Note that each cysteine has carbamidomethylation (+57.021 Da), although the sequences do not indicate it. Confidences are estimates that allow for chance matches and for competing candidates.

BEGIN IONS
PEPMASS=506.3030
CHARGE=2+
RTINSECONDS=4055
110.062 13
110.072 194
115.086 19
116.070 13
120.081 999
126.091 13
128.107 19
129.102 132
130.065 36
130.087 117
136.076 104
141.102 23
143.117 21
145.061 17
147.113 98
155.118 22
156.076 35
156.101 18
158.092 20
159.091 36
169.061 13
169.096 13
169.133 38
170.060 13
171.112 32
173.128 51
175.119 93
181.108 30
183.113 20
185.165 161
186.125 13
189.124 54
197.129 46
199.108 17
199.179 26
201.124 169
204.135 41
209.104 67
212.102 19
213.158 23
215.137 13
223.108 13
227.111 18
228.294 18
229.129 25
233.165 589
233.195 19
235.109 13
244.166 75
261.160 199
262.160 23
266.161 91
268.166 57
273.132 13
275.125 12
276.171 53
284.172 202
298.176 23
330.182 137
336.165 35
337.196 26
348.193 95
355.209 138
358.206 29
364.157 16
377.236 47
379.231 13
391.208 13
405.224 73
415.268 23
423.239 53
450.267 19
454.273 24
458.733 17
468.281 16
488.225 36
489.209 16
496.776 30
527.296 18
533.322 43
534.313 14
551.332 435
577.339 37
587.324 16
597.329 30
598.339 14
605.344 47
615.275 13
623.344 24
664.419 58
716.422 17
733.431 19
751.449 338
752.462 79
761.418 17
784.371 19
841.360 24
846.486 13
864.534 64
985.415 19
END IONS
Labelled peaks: 120.08 = Imm-F, 233.17 = a2, 551.33 = y5, 751.45 = y7, 284.17 = y2, 261.16 = b2, 110.07 = Imm-H, 201.12 = LS internal, 355.21 = y3, 330.18 = b3-H2O, 129.10 = y1-H2O, 130.09 = y1-NH3, 147.11 = y1, 348.19 = b3, 266.16 = y2-H2O, 405.22 = PVAH internal, 209.10 = AH internal, 864.53 = y8, 664.42 = y6, 268.17 = PVA internal, 276.17 = y5++, 173.13 = LS-CO internal, 197.13 = PV internal, 169.13 = PV-CO internal, 171.11 = VA internal, 181.11 = AH-CO internal, 337.20 = y3-H2O, 454.27 = y4, 298.18 = SLP internal, 143.12 = VA-CO internal, 183.11 = LS-H2O internal, 733.43 = y7-H2O
Rank 1: FLSLPVAHK
Conf.: very strong
Elemental formula: C49H78N12O11
Monoisotopic mass: 1010.5913 Da
Precursor error: +0.1 ppm
Neutral mass: 1010.591 Da

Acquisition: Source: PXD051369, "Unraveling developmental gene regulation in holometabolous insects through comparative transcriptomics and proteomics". The sample analysed here came from Bombyx mori. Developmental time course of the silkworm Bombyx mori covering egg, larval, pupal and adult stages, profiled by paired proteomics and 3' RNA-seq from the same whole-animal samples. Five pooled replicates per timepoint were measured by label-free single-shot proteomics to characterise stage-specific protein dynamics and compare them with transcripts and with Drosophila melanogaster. The digest was prepared with trypsin. Precursors were fragmented using HCD; instrument: Orbitrap Exploris 480.